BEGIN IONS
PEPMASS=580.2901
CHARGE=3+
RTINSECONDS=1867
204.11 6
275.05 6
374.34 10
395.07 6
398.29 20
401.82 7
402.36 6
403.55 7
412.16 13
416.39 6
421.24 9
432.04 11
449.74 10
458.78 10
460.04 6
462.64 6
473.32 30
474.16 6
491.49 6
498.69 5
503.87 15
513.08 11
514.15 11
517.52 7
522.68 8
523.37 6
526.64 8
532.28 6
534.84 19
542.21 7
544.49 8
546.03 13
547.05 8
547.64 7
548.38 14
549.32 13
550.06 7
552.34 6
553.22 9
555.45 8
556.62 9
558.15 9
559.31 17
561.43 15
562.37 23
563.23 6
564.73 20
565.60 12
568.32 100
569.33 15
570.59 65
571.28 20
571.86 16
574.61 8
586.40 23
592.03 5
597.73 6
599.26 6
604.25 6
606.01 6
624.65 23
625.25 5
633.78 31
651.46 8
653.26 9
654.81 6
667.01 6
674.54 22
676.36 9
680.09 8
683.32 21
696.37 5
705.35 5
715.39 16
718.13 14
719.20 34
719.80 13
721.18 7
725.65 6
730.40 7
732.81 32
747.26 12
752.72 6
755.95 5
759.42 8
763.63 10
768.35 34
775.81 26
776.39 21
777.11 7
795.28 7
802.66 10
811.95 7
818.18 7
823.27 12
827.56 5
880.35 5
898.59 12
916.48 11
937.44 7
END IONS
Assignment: NFHNYFGGSEIVVAGK
How sure: 99%
Molecular formula: C80H115N21O23
Precursor mass error: +0.6 ppm
Explained intensity: 34%
Precursor neutral mass: 1737.848 Da
Peak assignments: 568.32: y6-H2O+ or b10-H2O++, 768.35: b14++, 732.81: b13++, 633.78: b11++, 473.32: y5+, 586.40: y6+, 683.32: b12++, 715.39: y7+, 412.16: b6++, 823.27: b6+, 513.08: b4+ or b9++, 916.48: y10+, 458.78: y10++, 802.66: y8+, 374.34: y4+, 676.36: b5+, 574.61: prec-H2O+++, 401.82: y8++, 937.44: b8+, 275.05: y3+, 474.16: y5+ isotope, 532.28: y11++, 204.11: y2+, 880.35: b7+

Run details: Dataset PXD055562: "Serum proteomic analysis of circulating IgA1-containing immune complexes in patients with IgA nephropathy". This one is from Homo sapiens. Proteolysis: trypsin. Instrument | LTQ Orbitrap Velos. Fragments were measured at unit resolution, so match them within 0.5 m/z.